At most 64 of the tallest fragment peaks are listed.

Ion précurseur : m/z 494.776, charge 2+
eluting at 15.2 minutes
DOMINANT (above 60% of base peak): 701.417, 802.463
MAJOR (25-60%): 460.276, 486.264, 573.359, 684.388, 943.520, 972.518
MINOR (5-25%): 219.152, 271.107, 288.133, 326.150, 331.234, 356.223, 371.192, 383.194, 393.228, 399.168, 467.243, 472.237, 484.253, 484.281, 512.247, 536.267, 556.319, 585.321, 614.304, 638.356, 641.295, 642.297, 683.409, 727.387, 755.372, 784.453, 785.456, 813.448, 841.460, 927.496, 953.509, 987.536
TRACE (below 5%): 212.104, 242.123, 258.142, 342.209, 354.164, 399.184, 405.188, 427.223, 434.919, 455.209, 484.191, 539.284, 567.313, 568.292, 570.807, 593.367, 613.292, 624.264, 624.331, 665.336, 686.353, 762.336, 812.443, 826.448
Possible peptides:
1. WTQLELAK, 0.99
Modifications: none | Monoisotopic mass: 987.5389 Da | Matched intensity: 58% | Source protein: Protein PDC2 (PDC2, P32896) | Observed mass: 987.537 Da | Order taken from the database: L6-K8
Annotated peaks: b2 = 288.133; y3 = 331.234; y6-H2O²⁺ = 342.209; int QLE = 371.192; b3-NH3 = 399.168; y4 = 460.276; int TQLE = 472.237; prec-NH3²⁺ = 486.264; b4-NH3 = 512.247; y5 = 573.359; b5-NH3 = 641.295; y6-H2O = 683.409; y6-NH3 = 684.388; y6 = 701.417; y7-H2O = 784.453; y7 = 802.463

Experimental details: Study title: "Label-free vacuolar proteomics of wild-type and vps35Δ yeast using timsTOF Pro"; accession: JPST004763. The analysed material came from Saccharomyces cerevisiae. Recorded for this sample: strain: BY4741; material: isolated vacuoles; genotype: vps35 deletion; time: stationary phase. Cleavage enzyme: trypsin. Recorded on timsTOF Pro.